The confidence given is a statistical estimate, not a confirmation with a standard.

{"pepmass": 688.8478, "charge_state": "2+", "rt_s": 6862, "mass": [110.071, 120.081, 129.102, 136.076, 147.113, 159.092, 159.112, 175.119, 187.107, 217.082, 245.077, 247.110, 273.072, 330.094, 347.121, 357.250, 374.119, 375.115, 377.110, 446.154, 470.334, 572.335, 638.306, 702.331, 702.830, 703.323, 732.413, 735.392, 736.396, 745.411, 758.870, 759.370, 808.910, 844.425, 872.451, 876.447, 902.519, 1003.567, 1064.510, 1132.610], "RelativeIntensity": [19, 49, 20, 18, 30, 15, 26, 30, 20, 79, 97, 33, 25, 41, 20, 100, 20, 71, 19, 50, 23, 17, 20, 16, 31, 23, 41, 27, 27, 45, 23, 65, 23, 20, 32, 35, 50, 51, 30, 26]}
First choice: DEETGLC[+45.9877]LLPLK
Estimated confidence: near certain
Chemical formula: C59H101N13O20S2 | Precursor mass error: +6.0 ppm | Bonds covered: 7 of 11 | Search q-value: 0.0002 | Protein match: Desmoplakin (Dsp, F1LMV6) | Organism: Rattus norvegicus
Peak assignments: {"147.113": "y1", "357.250": "y3", "470.334": "y4", "732.413": "y6", "902.519": "y8", "1003.567": "y9", "1132.610": "y10", "245.077": "b2", "374.119": "b3", "129.102": "y1-H2O", "217.082": "a2"}

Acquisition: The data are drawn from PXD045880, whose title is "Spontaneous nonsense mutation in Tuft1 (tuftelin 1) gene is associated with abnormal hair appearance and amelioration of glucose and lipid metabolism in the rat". Organism: Rattus norvegicus. Digestion protease: trypsin. Acquisition: HCD on Orbitrap Exploris 480.